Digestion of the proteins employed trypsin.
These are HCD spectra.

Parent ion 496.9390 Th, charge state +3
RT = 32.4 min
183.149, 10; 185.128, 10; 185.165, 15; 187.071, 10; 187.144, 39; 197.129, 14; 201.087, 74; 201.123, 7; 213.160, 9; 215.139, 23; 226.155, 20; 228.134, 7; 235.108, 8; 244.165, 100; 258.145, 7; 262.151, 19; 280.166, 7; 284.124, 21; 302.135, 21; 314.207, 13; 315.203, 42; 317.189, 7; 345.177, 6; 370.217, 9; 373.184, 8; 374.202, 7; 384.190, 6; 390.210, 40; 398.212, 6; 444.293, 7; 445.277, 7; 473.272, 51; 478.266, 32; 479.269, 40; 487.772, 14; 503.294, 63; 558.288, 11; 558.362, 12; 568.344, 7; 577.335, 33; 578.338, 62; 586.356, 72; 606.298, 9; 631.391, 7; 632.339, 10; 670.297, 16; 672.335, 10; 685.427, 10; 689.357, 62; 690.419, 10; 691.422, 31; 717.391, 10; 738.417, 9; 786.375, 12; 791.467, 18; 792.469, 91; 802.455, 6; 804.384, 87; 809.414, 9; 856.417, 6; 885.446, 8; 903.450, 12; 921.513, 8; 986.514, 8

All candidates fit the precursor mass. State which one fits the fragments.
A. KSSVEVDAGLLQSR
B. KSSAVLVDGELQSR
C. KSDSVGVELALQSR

KSSAVLVDGELQSR, candidate B. b and y ions matched in the spectrum: 5 for A, 12 for B and 4 for C.

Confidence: very high, 99%
Annotated peaks:
228.134,b5-H2O++
258.145,int SAV
262.151,y2
345.177,int SSAV
373.184,y3-NH3
374.202,b4
390.210,y3
445.277,a5
473.272,b5
503.294,y4
558.362,a6
568.344,b6-H2O
586.356,b6
632.339,y5
672.335,y6-NH3
685.427,b7
689.357,y6
786.375,y7-H2O
804.384,y7
885.446,y8-H2O
903.450,y8
986.514,b10
Likely co-fragmented peptide: AETLVYAPK, 2+, precursor 496.28. Ions: b2 201.087, y2 244.165, b3 302.135, y3 315.203, y4 478.266, y5 577.335, y6 690.419, y7 791.467